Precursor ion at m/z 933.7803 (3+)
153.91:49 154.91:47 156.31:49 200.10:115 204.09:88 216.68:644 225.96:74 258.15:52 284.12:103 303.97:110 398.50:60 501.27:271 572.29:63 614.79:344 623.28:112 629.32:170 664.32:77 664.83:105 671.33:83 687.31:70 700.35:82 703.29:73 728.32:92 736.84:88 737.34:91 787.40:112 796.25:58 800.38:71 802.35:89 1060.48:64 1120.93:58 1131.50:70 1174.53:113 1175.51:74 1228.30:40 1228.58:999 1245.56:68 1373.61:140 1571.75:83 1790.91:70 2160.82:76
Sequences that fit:
- GLSEGQVESSAEAQVVPADSASAGAPQEK [good, 90%]
Intensity explained: 53% | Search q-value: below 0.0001 | Precursor neutral mass: 2798.319 Da | Stretches of unproven order: G1-S3, E4-E8, S9-E12, P17-A18, D19-A21, G24-A25, P26-K29
Ions assigned:
501.27,y4
629.32,y6
700.35,y7
787.40,y8
1060.48,y11
1228.58,y13
614.79,y13++
258.15,b3
800.38,b8
1174.53,b12
1245.56,b13
1373.61,b14
1571.75,b16
200.10,int(AQ)
284.12,int(PAD)

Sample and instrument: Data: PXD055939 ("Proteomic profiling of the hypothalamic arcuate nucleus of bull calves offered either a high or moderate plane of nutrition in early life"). The sample under study is from Bos taurus. Sample conditions: material: hypothalamic arcuate nucleus. The proteins were cleaved with trypsin. Note that the data were acquired on Q Exactive HF with HCD fragmentation.